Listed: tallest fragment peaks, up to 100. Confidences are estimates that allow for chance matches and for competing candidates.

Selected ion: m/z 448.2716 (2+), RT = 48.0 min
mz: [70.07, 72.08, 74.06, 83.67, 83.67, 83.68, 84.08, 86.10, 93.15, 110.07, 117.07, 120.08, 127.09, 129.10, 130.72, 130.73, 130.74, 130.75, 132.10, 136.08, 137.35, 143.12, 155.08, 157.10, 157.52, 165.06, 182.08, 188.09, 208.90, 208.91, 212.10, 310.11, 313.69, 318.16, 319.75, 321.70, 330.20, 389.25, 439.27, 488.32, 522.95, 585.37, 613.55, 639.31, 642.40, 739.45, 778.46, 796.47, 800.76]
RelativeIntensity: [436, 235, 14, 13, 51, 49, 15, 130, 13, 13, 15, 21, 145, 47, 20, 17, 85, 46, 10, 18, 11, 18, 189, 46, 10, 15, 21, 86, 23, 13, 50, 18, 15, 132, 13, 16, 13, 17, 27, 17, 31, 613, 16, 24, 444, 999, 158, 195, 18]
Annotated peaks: y1 +L (132.10); y3 +RT (389.25); y4 +V (488.32); y5 +P (585.37); y6 +G (642.40); y6++ (321.70); y7 +P (739.45); y8 +G (796.47); b2 +VG (157.10); y8-H2O (778.46); a2 (129.10); parent-H2O++ (439.27); int GP-CO (127.09); int GP (155.08); int GPG (212.10); P immonium (70.07); V immonium (72.08); T immonium (74.06); L/I immonium (86.10)
Peptide candidates:
- VGPGPVRTL [almost certain]
Modified residues: none | Theoretical neutral mass: 894.5287 Da | Bond coverage: 7 of 8 | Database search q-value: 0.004 | From protein: Rho guanine nucleotide exchange factor 10-like protein (ARHGEF10L, Q9HCE6) | Organism: Homo sapiens | Neutral mass: 894.529 Da | Order not shown by the fragments: R7-T8

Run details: organism=Homo sapiens. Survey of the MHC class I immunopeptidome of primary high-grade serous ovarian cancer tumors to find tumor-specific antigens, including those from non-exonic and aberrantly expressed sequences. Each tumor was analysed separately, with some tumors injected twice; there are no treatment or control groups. The sample: material: ovarian tumor tissue; clinical group: high-grade serous ovarian carcinoma; extract: MHC class I immunoprecipitated peptides (W6/32). Enzyme field: none; sample not digested. The instrument was Q Exactive HF.